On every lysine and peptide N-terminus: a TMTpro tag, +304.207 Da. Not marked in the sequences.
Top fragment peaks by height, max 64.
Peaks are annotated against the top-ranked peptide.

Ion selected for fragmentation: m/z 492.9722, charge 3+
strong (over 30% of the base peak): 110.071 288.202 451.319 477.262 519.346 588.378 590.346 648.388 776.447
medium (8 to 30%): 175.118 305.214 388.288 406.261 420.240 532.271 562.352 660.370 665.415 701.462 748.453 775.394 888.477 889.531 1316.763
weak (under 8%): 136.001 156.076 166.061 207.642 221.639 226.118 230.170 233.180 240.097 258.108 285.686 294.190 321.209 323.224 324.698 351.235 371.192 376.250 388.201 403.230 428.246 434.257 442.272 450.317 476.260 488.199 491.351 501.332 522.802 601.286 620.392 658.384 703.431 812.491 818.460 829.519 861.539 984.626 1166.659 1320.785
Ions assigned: y1+ = 451.319; y2+ = 588.378; y3+ = 701.462; y3++ = 351.235; y4+ = 829.519; b1+ = 406.261; b2+ = 519.346; b3+ = 648.388; b4+ = 776.447; b5+ = 889.531; y4-NH3+ = 812.491; b2-H2O+ = 501.332; a2+ = 491.351; a3+ = 620.392; a4+ = 748.453; a5+ = 861.539; int(EQ-H2O) = 240.097; int(EQ) = 258.108; int(IEQ) = 371.192; H immonium = 110.071; intact tag = 305.214
Peptide: TIEQIHK
ID confidence: firm, 99%
Mods: only the fixed ones
Chemical formula: C54[13C]14H115N13[15N]4O18
Calculated mass: 1475.8957 Da
Error: -0.6 ppm
Share of listed intensity explained: 54%
Bonds covered: 6 of 6
Protein: Eukaryotic translation initiation factor 4 gamma 3 (Eif4g3, Q80XI3)
Residues: 990-996
Taxon: Mus musculus
Observed mass: 1475.895 Da
Stretches of unproven order: none

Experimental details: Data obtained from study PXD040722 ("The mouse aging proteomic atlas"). Sample from Mus musculus. Sample details: strain: C57BL/6J; genotype: wild type; mixed in run: ages 6, 15, 24 and 30 months. Digestion: trypsin. The measurements were made on Orbitrap Fusion Lumos.